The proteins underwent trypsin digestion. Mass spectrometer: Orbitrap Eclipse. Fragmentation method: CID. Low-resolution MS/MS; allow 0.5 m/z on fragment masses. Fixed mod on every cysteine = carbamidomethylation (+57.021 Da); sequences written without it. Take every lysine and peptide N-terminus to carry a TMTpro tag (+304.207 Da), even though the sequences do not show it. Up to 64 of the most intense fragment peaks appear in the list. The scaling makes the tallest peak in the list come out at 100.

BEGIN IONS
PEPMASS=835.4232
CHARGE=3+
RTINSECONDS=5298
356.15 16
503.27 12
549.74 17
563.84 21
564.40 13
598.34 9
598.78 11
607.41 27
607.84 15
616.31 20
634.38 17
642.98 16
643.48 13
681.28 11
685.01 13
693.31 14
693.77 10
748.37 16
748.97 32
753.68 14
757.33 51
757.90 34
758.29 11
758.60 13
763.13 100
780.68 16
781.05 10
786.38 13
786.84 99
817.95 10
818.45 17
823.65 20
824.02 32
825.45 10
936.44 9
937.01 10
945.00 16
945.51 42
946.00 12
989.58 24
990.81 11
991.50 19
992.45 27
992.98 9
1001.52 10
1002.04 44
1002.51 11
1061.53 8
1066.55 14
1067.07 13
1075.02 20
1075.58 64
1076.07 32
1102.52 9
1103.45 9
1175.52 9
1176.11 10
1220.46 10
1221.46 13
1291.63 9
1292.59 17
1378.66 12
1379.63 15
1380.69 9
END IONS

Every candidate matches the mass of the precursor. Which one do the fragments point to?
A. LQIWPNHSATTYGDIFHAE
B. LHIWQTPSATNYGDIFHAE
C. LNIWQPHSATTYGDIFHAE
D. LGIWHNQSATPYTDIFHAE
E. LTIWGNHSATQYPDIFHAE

Select E (LTIWGNHSATQYPDIFHAE). b and y ions that find a matching peak: 6 for A, 8 for B, 6 for C, 6 for D and 20 for E.

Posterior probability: 0.99
Assignments: 356.15 (y3); 503.27 (y4); 616.31 (y5); 991.50 (y8); 1220.46 (y10); 1291.63 (y11); 1378.66 (y12); 758.60 (y13^2); 937.01 (y16^2); 818.45 (b4); 989.58 (b6); 563.84 (b7^2); 607.41 (b8^2); 642.98 (b9^2); 693.31 (b10^2); 757.33 (b11^2); 945.00 (b14^2); 1001.52 (b15^2); 1075.02 (b16^2); 763.13 (b17^3); 786.84 (b18^3)